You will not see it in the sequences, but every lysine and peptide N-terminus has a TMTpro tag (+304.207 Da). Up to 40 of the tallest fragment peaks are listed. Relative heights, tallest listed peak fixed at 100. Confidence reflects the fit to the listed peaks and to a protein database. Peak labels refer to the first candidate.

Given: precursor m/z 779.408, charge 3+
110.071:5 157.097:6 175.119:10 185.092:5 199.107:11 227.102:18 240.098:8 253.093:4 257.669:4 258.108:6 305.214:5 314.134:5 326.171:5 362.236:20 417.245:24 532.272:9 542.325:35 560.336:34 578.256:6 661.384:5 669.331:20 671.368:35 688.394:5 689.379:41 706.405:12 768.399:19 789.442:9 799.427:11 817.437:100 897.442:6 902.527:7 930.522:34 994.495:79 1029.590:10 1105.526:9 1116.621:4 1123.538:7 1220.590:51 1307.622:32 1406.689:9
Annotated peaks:
175.119,y1
417.245,y3
532.272,y4
669.331,y5
768.399,y6
897.442,y7
994.495,y8
1123.538,y9
1220.590,y10
1307.622,y11
1406.689,y12
362.236,b1
560.336,b3
689.379,b4
817.437,b5
930.522,b6
1029.590,b7
1116.621,b8
1105.526,y9-H2O
542.325,b3-H2O
671.368,b4-H2O
799.427,b5-H2O
661.384,a4
789.442,a5
902.527,a6
157.097,internal SP-CO
185.092,internal SP
199.107,internal PT
227.102,internal PE
240.098,internal EQ-H2O
253.093,internal HD
258.108,internal EQ
314.134,internal SPE
326.171,internal PEV
578.256,internal PEVHD
110.071,imm H
305.214,intact tag
Proposed sequence: GPTEQLVSPEPEVHDIER
Estimated probability: 99%
Alternative assignments: none found
Calculated monoisotopic mass: 2335.1980 Da
Intensity explained: 97%
Source protein: Protein phosphatase 1A (Ppm1a, P49443)
Observed mass: 2335.202 Da
Order not fixed by the main ion series: P2-T3, I16-E17

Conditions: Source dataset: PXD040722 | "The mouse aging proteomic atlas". Derived from Mus musculus. Conditions of this sample: strain: C57BL/6J; genotype: wild type; mixed in run: ages 6, 15, 24 and 30 months. For digestion, trypsin was used. Note that the instrument was Orbitrap Fusion Lumos.